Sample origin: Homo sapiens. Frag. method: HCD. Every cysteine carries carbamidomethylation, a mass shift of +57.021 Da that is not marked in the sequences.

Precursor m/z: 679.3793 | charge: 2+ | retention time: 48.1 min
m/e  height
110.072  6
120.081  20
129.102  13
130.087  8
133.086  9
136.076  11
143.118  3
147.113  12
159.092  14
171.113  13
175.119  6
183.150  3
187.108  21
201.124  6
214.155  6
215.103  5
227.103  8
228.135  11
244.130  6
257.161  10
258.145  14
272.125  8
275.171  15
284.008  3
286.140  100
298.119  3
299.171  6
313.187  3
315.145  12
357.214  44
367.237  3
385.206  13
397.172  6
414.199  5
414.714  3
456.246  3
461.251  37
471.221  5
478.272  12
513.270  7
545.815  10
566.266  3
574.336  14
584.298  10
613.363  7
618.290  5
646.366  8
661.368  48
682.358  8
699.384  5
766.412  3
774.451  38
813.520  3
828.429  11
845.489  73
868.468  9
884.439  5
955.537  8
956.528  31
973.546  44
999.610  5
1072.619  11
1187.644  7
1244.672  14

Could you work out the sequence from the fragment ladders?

The precursor has m/z 679.3793 and charge 2+, which gives a neutral mass of 1356.744 Da.

The y ions, taken from the C-terminus, build up from water plus a proton (19.018):
y1 147.113: +128.095 = K
y2 275.171: +128.058 = Q
y3 461.251: +186.080 = W
y4 574.336: +113.085 = L/I
y5 661.368: +87.032 = S
y6 774.451: +113.083 = L/I
y7 845.489: +71.038 = A
y8 973.546: +128.057 = Q
y9 1072.619: +99.073 = V
y10 1187.644: +115.025 = D
y11 1244.672: +57.028 = G
Intact peptide (MH+) less the final y ion: 113.08 = L/I

From a start of one proton (1.007), the b ions read from the N-terminal end:
b2 171.113: +170.106 = a gap that fits A + V, or G + L/I (order open)
b3 286.140: +115.027 = D
b4 385.206: +99.066 = V
b5 513.270: +128.064 = Q

The matching sequence is LGDVQALSLWQK, which has a calculated mass of 1356.740 Da. The masses do not tell L from I, so that choice is not read from the ladders.

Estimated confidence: 0.99
Labelled peaks:
- y1-18, 129.10
- y1-17, 130.09
- a2, 143.12
- y1, 147.11
- Imm-W, 159.09
- b2, 171.11
- internal-DV-28, 187.11
- internal-LS, 201.12
- internal-DV, 215.10
- internal-VQ, 228.14
- y2-18, 257.16
- a3, 258.15
- internal-GDV, 272.13
- y2, 275.17
- b3, 286.14
- internal-VQA, 299.17
- internal-QAL, 313.19
- internal-WQ, 315.15
- a4, 357.21
- b4, 385.21
- internal-DVQA, 414.20
- y3, 461.25
- y8-18^2, 478.27
- b5, 513.27
- y4, 574.34
- y5, 661.37
- b8-18, 766.41
- y6, 774.45
- y7, 845.49
- y8-18, 955.54
- y8-17, 956.53
- y8, 973.55
- y9, 1072.62
- y10, 1187.64
- y11, 1244.67